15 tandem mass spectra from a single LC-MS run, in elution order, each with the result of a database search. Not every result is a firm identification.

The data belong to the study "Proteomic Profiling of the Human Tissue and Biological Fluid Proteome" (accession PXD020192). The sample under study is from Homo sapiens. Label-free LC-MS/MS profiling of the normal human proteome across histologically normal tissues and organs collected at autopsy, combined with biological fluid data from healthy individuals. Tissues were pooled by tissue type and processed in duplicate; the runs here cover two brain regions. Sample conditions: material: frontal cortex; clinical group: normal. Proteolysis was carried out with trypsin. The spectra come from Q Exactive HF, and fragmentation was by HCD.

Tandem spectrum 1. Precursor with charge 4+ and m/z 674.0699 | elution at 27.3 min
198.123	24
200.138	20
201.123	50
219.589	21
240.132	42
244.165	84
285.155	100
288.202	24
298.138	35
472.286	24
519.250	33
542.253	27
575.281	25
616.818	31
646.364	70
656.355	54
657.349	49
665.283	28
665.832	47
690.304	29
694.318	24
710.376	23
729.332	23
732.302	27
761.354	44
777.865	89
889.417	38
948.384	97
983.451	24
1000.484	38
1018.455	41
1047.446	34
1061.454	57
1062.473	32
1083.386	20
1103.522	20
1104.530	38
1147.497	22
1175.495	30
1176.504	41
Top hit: unassigned

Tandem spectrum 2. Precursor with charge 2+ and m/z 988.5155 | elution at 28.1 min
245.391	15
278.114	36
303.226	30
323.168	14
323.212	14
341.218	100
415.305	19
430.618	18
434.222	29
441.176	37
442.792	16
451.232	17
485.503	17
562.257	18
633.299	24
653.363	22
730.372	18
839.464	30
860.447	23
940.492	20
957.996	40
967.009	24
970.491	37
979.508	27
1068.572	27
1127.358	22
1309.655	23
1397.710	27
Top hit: QAGPPQ[Deamidated]ATRQTSVSGPAPPK - 0.35 / QAGPPQATRQ[Deamidated]TSVSGPAPPK - 0.35 / Q[Deamidated]AGPPQATRQTSVSGPAPPK - 0.10 / QAGPPQATRQTSVSGPAPPK selected as M+1 - 0.10
Matched peaks (first sequence): y3+ (341.218), y7+ (653.363), y9+ (839.464), y11+ (1068.572), y17++ (860.447), b5+ (451.232), b6-H2O+ (562.257), b7-H2O+ (633.299), parent-H2O++ (979.508)

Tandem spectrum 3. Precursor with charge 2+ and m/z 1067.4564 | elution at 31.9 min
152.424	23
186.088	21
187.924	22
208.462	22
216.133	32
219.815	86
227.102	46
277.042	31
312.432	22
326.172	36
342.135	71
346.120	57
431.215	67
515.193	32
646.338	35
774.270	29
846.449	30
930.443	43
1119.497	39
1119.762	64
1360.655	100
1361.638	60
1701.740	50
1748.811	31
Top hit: ANC[Carbamidomethyl]SPEDPC[Carbamidomethyl]QETVSKPEVS - 0.90
Matched peaks: y4+ (431.215), y6+ (646.338), y8+ (846.449), y12+ (1360.655), y15+ (1701.740), b2+ (186.088), b3+ (346.120), b7+ (774.270), PEV internal (326.172), PC[Carbamidomethyl]QE internal (515.193)

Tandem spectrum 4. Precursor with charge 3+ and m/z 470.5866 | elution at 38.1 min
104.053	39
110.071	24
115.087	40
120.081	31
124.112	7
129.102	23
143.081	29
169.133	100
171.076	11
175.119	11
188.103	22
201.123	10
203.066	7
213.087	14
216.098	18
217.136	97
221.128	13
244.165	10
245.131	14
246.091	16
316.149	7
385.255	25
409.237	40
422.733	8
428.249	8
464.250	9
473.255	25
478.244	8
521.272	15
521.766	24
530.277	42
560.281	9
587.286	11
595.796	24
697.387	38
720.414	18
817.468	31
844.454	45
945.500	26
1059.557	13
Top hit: unknown

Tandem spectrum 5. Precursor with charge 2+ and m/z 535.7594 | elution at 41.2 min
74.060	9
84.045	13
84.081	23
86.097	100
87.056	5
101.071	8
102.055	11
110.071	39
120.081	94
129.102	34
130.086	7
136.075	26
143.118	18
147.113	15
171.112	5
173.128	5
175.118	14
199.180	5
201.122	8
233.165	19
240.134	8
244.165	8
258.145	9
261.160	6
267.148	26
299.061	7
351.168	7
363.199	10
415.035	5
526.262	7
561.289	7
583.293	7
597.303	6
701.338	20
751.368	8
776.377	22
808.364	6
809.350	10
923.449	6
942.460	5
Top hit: FFSQGDLEK - 0.85
Matched peaks: y1+ (147.113), y5+ (561.289), y7+ (776.377), y8+ (923.449), y1-H2O+ (129.102), y1-NH3+ (130.086), y2-H2O+ (258.145), a2+ (267.148), imm. E-H2O (84.045), imm. K-NH3 (84.081), imm. L/I (86.097), imm. Q (101.071), imm. E (102.055), imm. F (120.081)

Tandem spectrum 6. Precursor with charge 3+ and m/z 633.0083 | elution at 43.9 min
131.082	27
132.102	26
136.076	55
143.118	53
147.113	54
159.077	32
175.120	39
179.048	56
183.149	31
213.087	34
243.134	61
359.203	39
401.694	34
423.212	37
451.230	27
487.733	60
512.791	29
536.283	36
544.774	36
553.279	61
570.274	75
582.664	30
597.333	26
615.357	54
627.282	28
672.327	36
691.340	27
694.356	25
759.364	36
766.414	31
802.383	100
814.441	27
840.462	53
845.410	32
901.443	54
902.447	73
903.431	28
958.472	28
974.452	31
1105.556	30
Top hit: KH[Carbamidomethyl]VLFGTVGVPEHTYR - 0.15 / K[Carbamidomethyl]HVLFGTVGVPEHTYR - 0.10 / [Carbamidomethyl]-KHVLFGTVGVPEHTYR - 0.05
Matched peaks (first sequence): y1+ (175.120), y6+ (802.383), y6++ (401.694), y7+ (901.443), y7++ (451.230), y8+ (958.472), b7+ (840.462), imm. Y (136.076)

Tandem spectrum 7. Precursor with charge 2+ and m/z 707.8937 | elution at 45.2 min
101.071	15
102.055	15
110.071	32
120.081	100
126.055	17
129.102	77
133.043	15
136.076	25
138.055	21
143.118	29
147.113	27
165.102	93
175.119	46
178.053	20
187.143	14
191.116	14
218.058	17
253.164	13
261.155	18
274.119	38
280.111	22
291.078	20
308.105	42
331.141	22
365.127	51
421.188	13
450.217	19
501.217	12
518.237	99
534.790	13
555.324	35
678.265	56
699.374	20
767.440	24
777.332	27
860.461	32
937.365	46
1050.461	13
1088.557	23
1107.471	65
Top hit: no peptide assigned

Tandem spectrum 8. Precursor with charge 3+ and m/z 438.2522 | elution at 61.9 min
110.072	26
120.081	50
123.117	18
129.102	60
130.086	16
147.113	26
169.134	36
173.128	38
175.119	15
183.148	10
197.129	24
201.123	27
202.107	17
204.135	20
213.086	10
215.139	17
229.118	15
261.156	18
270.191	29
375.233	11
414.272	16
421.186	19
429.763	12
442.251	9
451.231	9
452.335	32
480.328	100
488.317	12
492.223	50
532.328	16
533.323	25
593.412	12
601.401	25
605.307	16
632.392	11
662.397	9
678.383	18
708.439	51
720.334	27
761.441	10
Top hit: RLPLLDIAC[Carbamidomethyl]NK - 0.99
Matched peaks: y1+ (147.113), y2+ (261.156), y3+ (421.186), y4+ (492.223), y5+ (605.307), y6+ (720.334), b2+ (270.191), b4+ (480.328), b5+ (593.412), b6+ (708.439), y1-H2O+ (129.102), y1-NH3+ (130.086), b3-H2O++ (175.119), a4+ (452.335)

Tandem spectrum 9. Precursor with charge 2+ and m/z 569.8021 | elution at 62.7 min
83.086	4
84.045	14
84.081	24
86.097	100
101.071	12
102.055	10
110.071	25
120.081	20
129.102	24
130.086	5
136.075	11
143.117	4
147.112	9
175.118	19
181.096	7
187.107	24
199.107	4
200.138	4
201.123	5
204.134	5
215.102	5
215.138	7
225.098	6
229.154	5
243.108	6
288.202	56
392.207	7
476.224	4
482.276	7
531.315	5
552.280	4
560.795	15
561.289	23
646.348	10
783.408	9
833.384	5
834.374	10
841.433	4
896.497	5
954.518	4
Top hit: QNLHDKDLR - 0.99
Matched peaks: y1+ (175.118), y2+ (288.202), y5+ (646.348), y6+ (783.408), y6++ (392.207), y7+ (896.497), b2+ (243.108), b2-H2O+ (225.098), b4-NH3+ (476.224), b7-H2O+ (833.384), b7-NH3+ (834.374), a1+ (101.071), parent-H2O++ (560.795), parent-NH3++ (561.289), imm. Q-NH3 (84.045), imm. K-NH3 (84.081), imm. L/I (86.097), imm. H (110.071)

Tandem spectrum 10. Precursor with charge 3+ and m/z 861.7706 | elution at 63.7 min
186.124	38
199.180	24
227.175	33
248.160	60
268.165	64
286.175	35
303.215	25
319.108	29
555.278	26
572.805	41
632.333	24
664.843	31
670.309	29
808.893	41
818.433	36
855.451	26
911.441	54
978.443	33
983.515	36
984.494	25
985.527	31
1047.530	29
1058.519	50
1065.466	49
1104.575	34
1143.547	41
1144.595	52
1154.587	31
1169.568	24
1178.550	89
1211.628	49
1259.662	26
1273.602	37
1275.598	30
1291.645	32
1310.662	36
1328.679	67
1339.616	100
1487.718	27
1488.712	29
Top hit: [Carbamidomethyl]-KLGDVSPTQIDVSQFGSFKEDTK - 0.25 / K[Carbamidomethyl]LGDVSPTQIDVSQFGSFKEDTK - 0.15
Matched peaks (first sequence): y2+ (248.160), y8+ (911.441), y9+ (1058.519), y11+ (1273.602), y13+ (1487.718), b1+ (186.124), b8+ (855.451), b9+ (983.515), b11+ (1211.628), PTQID internal (555.278), y13+ iso1 (1488.712)

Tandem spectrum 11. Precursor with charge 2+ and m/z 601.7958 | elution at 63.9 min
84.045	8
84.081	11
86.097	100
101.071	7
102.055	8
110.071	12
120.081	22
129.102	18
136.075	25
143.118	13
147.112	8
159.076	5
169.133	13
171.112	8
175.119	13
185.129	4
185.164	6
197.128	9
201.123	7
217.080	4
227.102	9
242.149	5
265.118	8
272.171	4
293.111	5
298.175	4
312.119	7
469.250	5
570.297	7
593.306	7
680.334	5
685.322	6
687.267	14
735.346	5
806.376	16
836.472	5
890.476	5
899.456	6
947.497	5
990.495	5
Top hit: TYKEYIDNR selected as M+1 - 0.55
Matched peaks: y1+ (175.119), y5+ (680.334), b2+ (265.118), b5+ (685.322), imm. E-H2O (84.045), imm. K-NH3 (84.081), imm. L/I (86.097), imm. E (102.055), imm. Y (136.075)

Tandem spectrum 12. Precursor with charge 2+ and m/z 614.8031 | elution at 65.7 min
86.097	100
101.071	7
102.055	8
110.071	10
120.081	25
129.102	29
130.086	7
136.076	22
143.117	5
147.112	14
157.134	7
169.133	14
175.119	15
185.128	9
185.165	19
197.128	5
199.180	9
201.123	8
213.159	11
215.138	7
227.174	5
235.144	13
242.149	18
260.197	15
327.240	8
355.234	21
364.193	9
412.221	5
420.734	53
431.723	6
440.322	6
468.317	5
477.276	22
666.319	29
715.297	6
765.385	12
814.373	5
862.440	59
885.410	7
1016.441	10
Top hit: LVMAVYDFDR - 0.80
Matched peaks: y1+ (175.119), y5+ (715.297), y6+ (814.373), y7+ (885.410), y8+ (1016.441), b2+ (213.159), a2+ (185.165), imm. L/I (86.097), imm. F (120.081), imm. Y (136.076)

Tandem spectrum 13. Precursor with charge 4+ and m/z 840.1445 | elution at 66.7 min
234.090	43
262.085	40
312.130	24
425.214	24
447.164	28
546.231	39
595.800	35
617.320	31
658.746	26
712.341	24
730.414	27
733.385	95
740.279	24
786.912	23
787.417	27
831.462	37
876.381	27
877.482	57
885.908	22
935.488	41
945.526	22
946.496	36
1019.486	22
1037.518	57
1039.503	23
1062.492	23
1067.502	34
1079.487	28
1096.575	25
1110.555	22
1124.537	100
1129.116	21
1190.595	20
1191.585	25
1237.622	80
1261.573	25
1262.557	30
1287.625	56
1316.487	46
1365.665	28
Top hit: C[Carbamidomethyl]TESEEEEVTKGKEN[Deamidated]QLQLSC[Carbamidomethyl]FINQEVK - 0.45 / C[Carbamidomethyl]TESEEEEVTKGKENQLQLSC[Carbamidomethyl]FINQEVK selected as M+1 - 0.30
Matched peaks (first sequence): y5+ (617.320), y6+ (730.414), y7+ (877.482), y8+ (1037.518), y9+ (1124.537), y10+ (1237.622), y11+ (1365.665), b2+ (262.085), b14+++ (546.231), b15++ (876.381), y8-H2O+ (1019.486), a2+ (234.090)

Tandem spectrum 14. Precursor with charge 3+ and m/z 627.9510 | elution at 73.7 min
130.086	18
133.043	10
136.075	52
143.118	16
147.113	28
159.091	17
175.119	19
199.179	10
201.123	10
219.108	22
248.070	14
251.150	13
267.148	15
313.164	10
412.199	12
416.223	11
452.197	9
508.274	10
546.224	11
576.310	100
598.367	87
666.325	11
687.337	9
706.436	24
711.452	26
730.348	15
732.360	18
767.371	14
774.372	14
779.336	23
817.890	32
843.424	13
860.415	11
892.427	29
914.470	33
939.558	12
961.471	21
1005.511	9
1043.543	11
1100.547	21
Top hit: SC[Carbamidomethyl]SSSC[Carbamidomethyl]AVH[Carbamidomethyl]DLIFWR - 0.35 / SC[Carbamidomethyl]SSSC[Carbamidomethyl]AVHD[Carbamidomethyl]LIFWR - 0.05
Matched peaks (first sequence): y1+ (175.119), y7+ (1043.543), y10++ (687.337), y12++ (774.372), y13++ (817.890), b2+ (248.070), y6-H2O++ (416.223), imm. C(cam) (133.043), imm. W (159.091)

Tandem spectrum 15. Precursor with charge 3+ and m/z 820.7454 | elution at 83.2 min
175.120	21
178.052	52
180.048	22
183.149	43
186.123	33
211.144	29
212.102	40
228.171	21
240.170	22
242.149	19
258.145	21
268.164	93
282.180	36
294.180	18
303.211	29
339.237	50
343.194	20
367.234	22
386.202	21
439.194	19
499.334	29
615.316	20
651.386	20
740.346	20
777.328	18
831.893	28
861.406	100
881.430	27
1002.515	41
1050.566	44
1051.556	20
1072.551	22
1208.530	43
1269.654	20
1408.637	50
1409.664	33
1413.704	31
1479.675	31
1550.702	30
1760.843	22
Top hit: GPLVFGEPIAASLGTDGTH[Carbamidomethyl]YWSK - 0.30
Matched peaks: y10+ (1208.530), y12+ (1408.637), y13+ (1479.675), y13++ (740.346), y14+ (1550.702), y16+ (1760.843), b3+ (268.164), b4+ (367.234), a3+ (240.170), a4+ (339.237), SLG internal (258.145), PIA internal (282.180), IAAS internal (343.194)